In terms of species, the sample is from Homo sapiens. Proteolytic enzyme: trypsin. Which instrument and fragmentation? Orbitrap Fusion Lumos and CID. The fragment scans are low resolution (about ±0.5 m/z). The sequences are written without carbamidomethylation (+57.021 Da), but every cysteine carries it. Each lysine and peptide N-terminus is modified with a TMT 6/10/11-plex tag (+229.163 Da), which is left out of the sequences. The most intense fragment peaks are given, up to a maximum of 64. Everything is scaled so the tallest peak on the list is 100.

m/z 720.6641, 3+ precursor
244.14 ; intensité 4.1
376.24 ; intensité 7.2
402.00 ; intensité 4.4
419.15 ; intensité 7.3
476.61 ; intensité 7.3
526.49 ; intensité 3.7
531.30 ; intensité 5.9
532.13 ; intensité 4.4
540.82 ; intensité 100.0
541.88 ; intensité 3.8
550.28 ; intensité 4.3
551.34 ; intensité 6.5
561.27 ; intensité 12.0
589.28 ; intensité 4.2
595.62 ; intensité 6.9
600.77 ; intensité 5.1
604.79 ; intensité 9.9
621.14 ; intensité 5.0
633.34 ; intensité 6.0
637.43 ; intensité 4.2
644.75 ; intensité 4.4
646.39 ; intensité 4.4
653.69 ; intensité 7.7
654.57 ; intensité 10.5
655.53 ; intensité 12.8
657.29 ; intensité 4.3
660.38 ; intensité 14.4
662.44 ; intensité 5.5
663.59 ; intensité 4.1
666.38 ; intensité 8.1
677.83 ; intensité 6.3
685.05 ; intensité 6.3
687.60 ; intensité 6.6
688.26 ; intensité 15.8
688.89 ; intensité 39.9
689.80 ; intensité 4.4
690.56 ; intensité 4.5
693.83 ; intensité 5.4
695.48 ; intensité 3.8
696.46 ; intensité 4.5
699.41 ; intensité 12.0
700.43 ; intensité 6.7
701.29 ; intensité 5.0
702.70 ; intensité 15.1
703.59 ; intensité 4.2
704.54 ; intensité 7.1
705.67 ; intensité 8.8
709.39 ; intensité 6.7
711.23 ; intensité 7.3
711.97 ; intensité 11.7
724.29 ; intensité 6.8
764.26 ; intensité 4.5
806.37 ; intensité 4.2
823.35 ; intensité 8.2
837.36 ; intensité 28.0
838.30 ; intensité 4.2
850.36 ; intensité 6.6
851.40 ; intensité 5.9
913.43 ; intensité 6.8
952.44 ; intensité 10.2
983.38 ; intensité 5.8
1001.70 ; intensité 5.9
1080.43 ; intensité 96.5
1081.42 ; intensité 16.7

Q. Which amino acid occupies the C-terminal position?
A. Arginine, R.

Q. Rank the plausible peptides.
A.
1. TDDYLDQPCYET(fo)INR [strong, 85%]
2. something else [very weak, 15%]

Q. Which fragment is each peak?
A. 540.82 [y8++ or b7++]; 1080.43 [y8 or b7]; 837.36 [b5]; 660.38 [y5]; 561.27 [b3]; 952.44 [b6]; 604.79 [y9++]; 823.35 [y6]; 724.29 [b4]; 531.30 [y4]; 983.38 [y7]; 662.44 [y10++]; 589.28 [b8++]; 838.30 [b5 13C]

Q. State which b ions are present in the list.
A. b3, b4, b5, b6 and b8.

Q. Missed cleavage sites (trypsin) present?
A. No missed sites.